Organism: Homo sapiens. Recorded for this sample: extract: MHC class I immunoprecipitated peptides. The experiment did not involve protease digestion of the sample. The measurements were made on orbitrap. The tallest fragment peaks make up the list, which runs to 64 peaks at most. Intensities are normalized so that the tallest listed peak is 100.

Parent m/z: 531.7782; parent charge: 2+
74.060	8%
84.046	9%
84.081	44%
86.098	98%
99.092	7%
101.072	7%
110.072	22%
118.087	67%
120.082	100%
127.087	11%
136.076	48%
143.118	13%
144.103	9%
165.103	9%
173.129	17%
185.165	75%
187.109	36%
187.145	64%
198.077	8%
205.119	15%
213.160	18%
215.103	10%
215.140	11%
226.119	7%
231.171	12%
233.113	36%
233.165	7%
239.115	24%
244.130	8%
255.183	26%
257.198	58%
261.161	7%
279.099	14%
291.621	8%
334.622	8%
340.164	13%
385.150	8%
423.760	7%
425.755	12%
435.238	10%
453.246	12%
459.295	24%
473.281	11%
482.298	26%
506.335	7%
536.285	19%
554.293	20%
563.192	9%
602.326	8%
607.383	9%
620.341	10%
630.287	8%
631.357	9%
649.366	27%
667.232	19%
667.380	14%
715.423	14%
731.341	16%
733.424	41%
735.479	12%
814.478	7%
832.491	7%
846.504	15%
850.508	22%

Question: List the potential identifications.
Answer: TLTHTLYDV
Reliability: confident

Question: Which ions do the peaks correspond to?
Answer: 74.060: a1, 86.098: imm L/I, 110.072: imm H, 118.087: y1, 136.076: imm Y, 187.145: a2, 215.103: y2-H2O, 215.140: b2, 233.113: y2, 340.164: internal-THT, 435.238: b4-H2O, 453.246: b4, 536.285: b5-H2O, 554.293: b5, 649.366: b6-H2O, 667.380: b6